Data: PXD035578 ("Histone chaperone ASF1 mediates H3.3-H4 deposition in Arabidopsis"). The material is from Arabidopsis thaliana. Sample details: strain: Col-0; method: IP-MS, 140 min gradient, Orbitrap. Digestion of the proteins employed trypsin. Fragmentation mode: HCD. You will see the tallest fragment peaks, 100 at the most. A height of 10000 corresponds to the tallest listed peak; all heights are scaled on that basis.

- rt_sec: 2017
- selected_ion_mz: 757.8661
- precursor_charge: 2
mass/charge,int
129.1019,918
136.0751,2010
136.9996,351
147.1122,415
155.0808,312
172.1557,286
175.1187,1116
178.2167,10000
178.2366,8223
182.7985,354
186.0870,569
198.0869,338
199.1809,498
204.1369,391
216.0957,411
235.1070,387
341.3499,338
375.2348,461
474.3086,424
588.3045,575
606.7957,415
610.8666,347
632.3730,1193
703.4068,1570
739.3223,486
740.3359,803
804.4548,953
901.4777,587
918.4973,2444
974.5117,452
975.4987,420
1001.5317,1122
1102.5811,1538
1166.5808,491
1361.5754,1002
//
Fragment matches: 175.12 is y1; 375.23 is y3; 632.37 is y6; 703.41 is y7; 804.45 is y8; 918.50 is y9; 1166.58 is y11; 186.09 is b3; 901.48 is y9-NH3; 1001.53 is y10-CH4SO; 1102.58 is y11-CH4SO; 136.08 is immonium Y
Top hit: GGAYTM[Oxidation]NTASAVTVR
Estimated confidence: high
Other candidates: none close
Mods: oxidation on M6; Elemental formula: C62H103N19O23S; Mass error: -1.2 ppm; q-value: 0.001; Neutral mass: 1513.718 Da; Specificity: one end was not made by the enzyme; Order not fixed by the main ion series: G1-A3, T5-M6, S10-V12, T13-V14